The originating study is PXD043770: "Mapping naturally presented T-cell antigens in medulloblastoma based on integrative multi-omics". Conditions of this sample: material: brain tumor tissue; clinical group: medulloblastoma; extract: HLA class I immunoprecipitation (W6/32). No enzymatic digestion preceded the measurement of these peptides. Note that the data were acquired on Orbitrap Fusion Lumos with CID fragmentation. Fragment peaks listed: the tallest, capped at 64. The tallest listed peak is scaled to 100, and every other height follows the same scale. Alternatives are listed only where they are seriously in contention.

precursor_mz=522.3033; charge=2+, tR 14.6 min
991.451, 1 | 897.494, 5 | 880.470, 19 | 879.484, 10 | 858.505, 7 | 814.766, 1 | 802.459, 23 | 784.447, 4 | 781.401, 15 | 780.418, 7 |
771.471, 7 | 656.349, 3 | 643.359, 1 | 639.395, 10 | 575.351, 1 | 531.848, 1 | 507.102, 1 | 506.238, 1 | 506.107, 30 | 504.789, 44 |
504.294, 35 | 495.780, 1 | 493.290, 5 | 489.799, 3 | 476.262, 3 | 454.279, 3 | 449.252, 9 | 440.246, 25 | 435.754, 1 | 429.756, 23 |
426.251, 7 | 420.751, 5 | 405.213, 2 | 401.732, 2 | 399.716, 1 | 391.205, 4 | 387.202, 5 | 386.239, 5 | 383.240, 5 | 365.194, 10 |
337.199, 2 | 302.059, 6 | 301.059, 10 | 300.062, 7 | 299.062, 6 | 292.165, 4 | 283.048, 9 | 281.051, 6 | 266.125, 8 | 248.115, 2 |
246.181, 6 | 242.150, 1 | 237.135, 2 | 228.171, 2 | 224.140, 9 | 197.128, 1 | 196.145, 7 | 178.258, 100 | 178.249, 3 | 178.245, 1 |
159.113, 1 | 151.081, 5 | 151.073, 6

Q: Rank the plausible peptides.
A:
#1 QLYKGAHVK (confidence 0.99)

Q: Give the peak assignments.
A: 224.140 -> b2-18 | 228.171 -> y2-18 | 242.150 -> b2 | 246.181 -> y2 | 266.125 -> int(GAH) | 365.194 -> int(GAHV) | 383.240 -> y3 | 387.202 -> b3-18 | 391.205 -> b7-17^2 | 399.716 -> b7^2 | 401.732 -> y7^2 | 405.213 -> b3 | 440.246 -> b8-18^2 | 449.252 -> b8^2 | 454.279 -> y4 | 639.395 -> y6 | 643.359 -> b6-18 | 780.418 -> b7-18 | 781.401 -> b7-17 | 802.459 -> y7 | 879.484 -> b8-18 | 880.470 -> b8-17 | 897.494 -> b8